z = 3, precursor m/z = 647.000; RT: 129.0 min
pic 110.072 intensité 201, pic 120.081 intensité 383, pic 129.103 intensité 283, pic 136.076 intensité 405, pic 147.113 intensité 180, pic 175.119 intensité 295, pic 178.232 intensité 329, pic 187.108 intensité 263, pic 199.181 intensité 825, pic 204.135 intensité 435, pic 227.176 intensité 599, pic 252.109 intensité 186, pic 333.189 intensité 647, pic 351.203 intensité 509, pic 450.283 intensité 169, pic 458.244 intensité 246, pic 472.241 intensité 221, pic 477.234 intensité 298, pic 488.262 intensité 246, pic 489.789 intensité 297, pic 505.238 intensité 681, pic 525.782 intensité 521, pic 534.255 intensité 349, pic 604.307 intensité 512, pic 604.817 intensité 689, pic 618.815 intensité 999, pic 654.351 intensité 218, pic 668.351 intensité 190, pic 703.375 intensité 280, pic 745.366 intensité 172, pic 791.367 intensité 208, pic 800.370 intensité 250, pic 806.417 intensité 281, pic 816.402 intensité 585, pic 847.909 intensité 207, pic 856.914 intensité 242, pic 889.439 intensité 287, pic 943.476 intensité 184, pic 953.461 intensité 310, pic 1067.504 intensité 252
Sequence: LLIYAILPDGEVVGDSAR plus a calcium ion in place of two protons (+37.947 Da), site not determined
Match probability: 40%
Competing matches: something unlisted (prob. 60%)
Observed mass: 1937.978 Da
Peak identities: 136.076 -> immonium Y | 175.119 -> y1+ | 199.181 -> a2+ | 227.176 -> b2+ | 333.189 -> y3+ | 505.238 -> y5+ | 604.307 -> y6+ | 703.375 -> y7+ | 791.367 -> y15-H2O++ | 800.370 -> y15++ | 847.909 -> y16-H2O++ | 856.914 -> y16++ | 889.439 -> y9+

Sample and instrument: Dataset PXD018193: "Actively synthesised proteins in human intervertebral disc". Taxonomy: Homo sapiens. Conditions of this sample: material: nucleus pulposus; clinical group: adolescent idiopathic scoliosis (young, non-degenerated); treatment: ex vivo explant culture with heavy arginine and lysine in hypoxia (1% oxygen); time: 7 days; medium: arginine- and lysine-free alpha-MEM with 10% dialysed FBS, Arg6 and Lys4. The protease used was trypsin. Measured on Orbitrap Fusion Lumos (HCD).